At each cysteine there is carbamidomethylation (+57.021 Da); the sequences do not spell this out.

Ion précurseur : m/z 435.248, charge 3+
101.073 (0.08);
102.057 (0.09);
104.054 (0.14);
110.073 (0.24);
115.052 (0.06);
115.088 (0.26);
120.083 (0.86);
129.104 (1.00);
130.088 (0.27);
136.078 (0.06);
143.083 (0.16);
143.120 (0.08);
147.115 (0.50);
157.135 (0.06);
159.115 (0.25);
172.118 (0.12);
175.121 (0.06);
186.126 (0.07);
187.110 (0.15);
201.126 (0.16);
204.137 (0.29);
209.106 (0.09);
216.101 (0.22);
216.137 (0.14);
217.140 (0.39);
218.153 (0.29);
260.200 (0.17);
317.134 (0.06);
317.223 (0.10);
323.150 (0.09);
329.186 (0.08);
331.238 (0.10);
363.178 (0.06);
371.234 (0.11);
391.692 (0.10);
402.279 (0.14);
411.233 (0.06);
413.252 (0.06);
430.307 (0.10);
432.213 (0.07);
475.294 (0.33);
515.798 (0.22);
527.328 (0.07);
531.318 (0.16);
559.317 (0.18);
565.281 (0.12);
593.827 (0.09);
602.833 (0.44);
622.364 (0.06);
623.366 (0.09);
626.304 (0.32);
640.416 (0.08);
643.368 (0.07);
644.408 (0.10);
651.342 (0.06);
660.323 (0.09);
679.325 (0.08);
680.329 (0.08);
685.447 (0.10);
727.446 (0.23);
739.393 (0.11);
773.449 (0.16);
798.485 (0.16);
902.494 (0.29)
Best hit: VSSKEEIEALAK (firm, 99%)
PTMs: none
Elemental formula: C56H98N14O21
Residues whose order the peaks leave open: none
Annotated peaks:
101.073 (0.08) <?>;
102.057 (0.09) <imm. E>;
104.054 (0.14) <?>;
110.073 (0.24) <?>;
115.052 (0.06) <?>;
115.088 (0.26) <?>;
120.083 (0.86) <?>;
129.104 (1.00) <y1-H2O>;
130.088 (0.27) <y1-NH3>;
136.078 (0.06) <?>;
143.083 (0.16) <?>;
143.120 (0.08) <?>;
147.115 (0.50) <y1>;
157.135 (0.06) <?>;
159.115 (0.25) <a2>;
172.118 (0.12) <?>;
175.121 (0.06) <?>;
186.126 (0.07) <?>;
187.110 (0.15) <b2>;
201.126 (0.16) <y2-NH3>;
204.137 (0.29) <?>;
209.106 (0.09) <?>;
216.101 (0.22) <?>;
216.137 (0.14) <?>;
217.140 (0.39) <?>;
218.153 (0.29) <y2>;
260.200 (0.17) <?>;
317.134 (0.06) <?>;
317.223 (0.10) <?>;
323.150 (0.09) <?>;
329.186 (0.08) <?>;
331.238 (0.10) <y3>;
363.178 (0.06) <?>;
371.234 (0.11) <?>;
391.692 (0.10) <?>;
402.279 (0.14) <y4>;
411.233 (0.06) <?>;
413.252 (0.06) <?>;
430.307 (0.10) <?>;
432.213 (0.07) <internal SSKE>;
475.294 (0.33) <?>;
515.798 (0.22) <y9++>;
527.328 (0.07) <?>;
531.318 (0.16) <y5>;
559.317 (0.18) <y10++>;
565.281 (0.12) <?>;
593.827 (0.09) <y11-H2O++>;
602.833 (0.44) <y11++>;
622.364 (0.06) <?>;
623.366 (0.09) <?>;
626.304 (0.32) <?>;
640.416 (0.08) <?>;
643.368 (0.07) <?>;
644.408 (0.10) <y6>;
651.342 (0.06) <?>;
660.323 (0.09) <b6>;
679.325 (0.08) <?>;
680.329 (0.08) <?>;
685.447 (0.10) <?>;
727.446 (0.23) <?>;
739.393 (0.11) <?>;
773.449 (0.16) <y7>;
798.485 (0.16) <?>;
902.494 (0.29) <y8>

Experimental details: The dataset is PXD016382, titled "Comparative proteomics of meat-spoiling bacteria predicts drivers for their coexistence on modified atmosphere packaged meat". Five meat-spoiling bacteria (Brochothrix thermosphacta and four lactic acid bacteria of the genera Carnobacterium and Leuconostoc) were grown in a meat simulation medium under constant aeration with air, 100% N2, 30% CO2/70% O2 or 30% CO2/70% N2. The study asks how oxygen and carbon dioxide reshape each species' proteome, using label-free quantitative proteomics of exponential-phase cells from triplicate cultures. Recorded for this sample: material: bacterial cells; medium: meat simulation medium; time: exponential growth phase. The proteins had been digested by trypsin. Fragmentation by HCD; spectra measured on Q Exactive HF-X.